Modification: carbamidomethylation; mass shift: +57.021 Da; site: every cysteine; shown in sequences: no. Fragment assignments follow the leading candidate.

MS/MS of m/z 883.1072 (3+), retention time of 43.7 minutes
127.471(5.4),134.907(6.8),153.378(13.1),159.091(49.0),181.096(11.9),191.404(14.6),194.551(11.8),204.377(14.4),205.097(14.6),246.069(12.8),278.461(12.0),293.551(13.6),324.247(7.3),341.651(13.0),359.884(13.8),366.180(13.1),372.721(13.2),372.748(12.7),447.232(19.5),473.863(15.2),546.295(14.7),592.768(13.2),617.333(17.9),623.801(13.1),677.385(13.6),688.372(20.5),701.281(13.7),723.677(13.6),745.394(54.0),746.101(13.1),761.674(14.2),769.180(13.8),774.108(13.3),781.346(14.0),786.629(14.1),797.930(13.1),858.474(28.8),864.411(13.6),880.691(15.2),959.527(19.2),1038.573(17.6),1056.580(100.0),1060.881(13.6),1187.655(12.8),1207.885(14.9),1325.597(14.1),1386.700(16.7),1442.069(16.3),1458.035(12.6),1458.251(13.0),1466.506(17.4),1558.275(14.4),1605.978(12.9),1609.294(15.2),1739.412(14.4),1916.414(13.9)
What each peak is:
y5	447.232
y6 +V	546.295
y7 +A	617.333
y8 +A	688.372
y9 +G	745.394
y10 +L	858.474
y11 +T	959.527
y12 +P	1056.580
y12-H2O	1038.573
immonium W	159.091
Best match: INQKASDFTDIGDWPTLGAAVSGGAR
Confidence: high, 90%
Formula: C115H179N33O39; Calculated monoisotopic mass: 2646.3038 Da; Precursor mass error: -1.5 ppm; Share of listed intensity explained: 36%; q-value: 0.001

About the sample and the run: Peptides were generated by digestion with trypsin. Instrument: Orbitrap Fusion.